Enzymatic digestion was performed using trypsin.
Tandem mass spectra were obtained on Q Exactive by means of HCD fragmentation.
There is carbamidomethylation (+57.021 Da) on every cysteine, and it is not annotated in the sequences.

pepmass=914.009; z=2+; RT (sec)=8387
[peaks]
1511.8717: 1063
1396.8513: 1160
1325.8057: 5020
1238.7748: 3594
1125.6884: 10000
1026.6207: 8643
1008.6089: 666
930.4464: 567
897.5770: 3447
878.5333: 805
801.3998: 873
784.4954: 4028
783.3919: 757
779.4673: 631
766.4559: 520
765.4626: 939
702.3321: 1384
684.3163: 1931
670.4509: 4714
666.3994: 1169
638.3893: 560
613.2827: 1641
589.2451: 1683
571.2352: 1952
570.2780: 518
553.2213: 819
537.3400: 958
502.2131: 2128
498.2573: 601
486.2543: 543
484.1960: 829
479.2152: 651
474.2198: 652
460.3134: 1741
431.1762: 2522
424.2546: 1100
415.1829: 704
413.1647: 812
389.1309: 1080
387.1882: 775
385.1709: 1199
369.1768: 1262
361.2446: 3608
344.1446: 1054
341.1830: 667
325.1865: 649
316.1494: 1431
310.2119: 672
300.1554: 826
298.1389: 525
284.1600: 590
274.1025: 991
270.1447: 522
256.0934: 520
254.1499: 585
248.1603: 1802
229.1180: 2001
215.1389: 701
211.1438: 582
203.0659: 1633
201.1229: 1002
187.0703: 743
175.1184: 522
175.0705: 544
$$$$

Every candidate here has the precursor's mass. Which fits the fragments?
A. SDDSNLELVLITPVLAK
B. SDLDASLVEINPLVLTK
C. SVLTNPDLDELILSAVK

Answer: B

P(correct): 99%
Explained peaks:
175.0705	a2
187.0703	int DA
201.1229	int SL
203.0659	b2
211.1438	int PL
215.1389	int LT
229.1180	int DL
248.1603	y2
256.0934	int DAS-H2O
274.1025	int DAS
298.1389	b3-H2O
300.1554	int LDA
310.2119	int PLV
316.1494	b3
325.1865	int INP
344.1446	int DLD
361.2446	y3
387.1882	int LDAS
413.1647	b4-H2O
415.1829	int DLDA
424.2546	int NPLV
431.1762	b4
460.3134	y4
474.2198	a5
502.2131	b5
571.2352	b6-H2O
589.2451	b6
670.4509	y6
684.3163	b7-H2O
702.3321	b7
783.3919	b8-H2O
784.4954	y7
801.3998	b8
897.5770	y8
930.4464	b9
1008.6089	y9-H2O
1026.6207	y9
1125.6884	y10
1238.7748	y11
1325.8057	y12
1396.8513	y13
1511.8717	y14